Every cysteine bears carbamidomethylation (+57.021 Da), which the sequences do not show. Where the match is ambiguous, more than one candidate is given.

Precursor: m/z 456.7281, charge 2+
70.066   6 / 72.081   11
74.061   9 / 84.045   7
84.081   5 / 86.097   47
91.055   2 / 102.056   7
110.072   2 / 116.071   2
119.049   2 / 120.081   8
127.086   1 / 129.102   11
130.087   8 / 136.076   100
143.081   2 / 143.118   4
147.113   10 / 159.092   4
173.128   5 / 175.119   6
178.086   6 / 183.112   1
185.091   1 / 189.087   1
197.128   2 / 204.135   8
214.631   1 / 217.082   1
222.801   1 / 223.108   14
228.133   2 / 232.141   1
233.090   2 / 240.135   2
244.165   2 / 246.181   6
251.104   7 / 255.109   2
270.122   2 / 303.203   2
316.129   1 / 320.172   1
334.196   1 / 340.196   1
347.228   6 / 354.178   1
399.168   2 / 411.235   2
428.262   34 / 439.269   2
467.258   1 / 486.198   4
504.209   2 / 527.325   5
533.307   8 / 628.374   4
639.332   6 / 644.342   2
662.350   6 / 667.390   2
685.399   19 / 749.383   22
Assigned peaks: 72.081 -> Imm-V, 74.061 -> Imm-T, 84.045 -> Imm-E-H2O, 84.081 -> Imm-K-NH3, 102.056 -> Imm-E, 129.102 -> y1-H2O+, 130.087 -> y1-NH3+, 136.076 -> Imm-Y, 147.113 -> y1+, 159.092 -> Imm-W, 189.087 -> internal-SE-CO, 217.082 -> internal-SE, 223.108 -> a2+, 233.090 -> b2-H2O+, 246.181 -> y2+, 251.104 -> b2+, 316.129 -> internal-EW, 347.228 -> y3+, 504.209 -> internal-SEWT, 533.307 -> y4+, 644.342 -> y5-H2O+, 662.350 -> y5+, 749.383 -> y6+
What it could be:
- YSEWTVK (secure, 99%)
Modifications: none
Mass error: +3.0 ppm
Bond coverage: 6 of 6
Residues whose order the peaks leave open: none

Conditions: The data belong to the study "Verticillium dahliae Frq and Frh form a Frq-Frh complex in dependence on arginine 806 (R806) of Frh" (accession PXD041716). Species sampled: Verticillium dahliae JR2. Experimental condition: strain: JR2; material: mycelium; medium: simulated xylem medium; time: 2 days; extract: GFP pull-down eluate. The protein sample was treated with trypsin for digestion. Measured on Q Exactive HF. Fragment peaks have been charge-reduced to 1+ wherever their charge could be determined.